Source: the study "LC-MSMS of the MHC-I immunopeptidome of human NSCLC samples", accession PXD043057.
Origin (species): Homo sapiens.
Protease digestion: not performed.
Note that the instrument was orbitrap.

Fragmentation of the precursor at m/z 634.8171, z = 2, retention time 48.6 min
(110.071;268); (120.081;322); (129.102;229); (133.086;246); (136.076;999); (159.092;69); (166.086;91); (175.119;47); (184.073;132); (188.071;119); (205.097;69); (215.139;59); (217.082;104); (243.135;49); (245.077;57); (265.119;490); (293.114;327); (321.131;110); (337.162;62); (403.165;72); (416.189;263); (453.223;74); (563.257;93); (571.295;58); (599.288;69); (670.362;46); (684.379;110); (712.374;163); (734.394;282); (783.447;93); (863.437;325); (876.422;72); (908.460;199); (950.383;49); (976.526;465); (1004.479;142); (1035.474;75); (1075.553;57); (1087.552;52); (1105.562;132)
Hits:
1. YEIEARNQVF | 99%
Modified residues: none; Elemental formula: C57H85N15O18; Precursor error: -0.0 ppm; Matched intensity: 56%; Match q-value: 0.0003; Taxon: Homo sapiens
Identified fragments:
  120.08 imm F
  136.08 imm Y
  166.09 y(1)
  215.14 internal EI-CO
  243.14 internal EI
  265.12 a(2)
  293.11 b(2)
  734.39 y(6)
  863.44 y(7)
  876.42 b(7)
  976.53 y(8)
  1004.48 b(8)
  1087.55 y(9)-H2O
  1105.56 y(9)